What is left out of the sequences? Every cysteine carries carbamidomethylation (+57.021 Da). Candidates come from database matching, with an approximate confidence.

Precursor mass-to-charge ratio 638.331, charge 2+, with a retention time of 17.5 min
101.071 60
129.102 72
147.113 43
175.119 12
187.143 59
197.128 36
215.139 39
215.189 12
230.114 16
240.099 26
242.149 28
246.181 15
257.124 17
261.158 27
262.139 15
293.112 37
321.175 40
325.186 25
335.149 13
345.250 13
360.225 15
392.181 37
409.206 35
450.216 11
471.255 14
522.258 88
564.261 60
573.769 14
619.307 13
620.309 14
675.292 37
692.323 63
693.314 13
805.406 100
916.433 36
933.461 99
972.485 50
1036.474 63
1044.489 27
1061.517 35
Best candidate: LTQQLQNESSK (very strong)
Mods: none
Calculated monoisotopic mass: 1274.6466 Da
Share of listed intensity explained: 70%
Backbone bonds with an ion: 8 of 10
Order taken from the database: L1-T2
Fragment ions: immonium Q 101.071 | y(1)-H2O 129.102 | y(1) 147.113 | a(2) 187.143 | b(2)-H2O 197.128 | b(2) 215.139 | internal TQ 230.114 | internal QL 242.149 | internal QQ 257.124 | y(3) 321.175 | b(3)-H2O 325.186 | y(4) 450.216 | b(4) 471.255 | y(9)-H2O 2+ 522.258 | y(5) 564.261 | y(6)-NH3 675.292 | y(6) 692.323 | y(7) 805.406 | y(8)-NH3 916.433 | y(8) 933.461 | y(9)-NH3 1044.489 | y(9) 1061.517

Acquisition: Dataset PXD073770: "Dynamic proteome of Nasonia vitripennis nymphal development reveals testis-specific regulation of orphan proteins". Origin (species): Nasonia vitripennis. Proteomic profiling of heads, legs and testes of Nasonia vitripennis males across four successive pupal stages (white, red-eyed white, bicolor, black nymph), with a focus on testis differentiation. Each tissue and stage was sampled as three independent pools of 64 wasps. The peptides come from proteins digested with trypsin. Instrument | Q Exactive HF.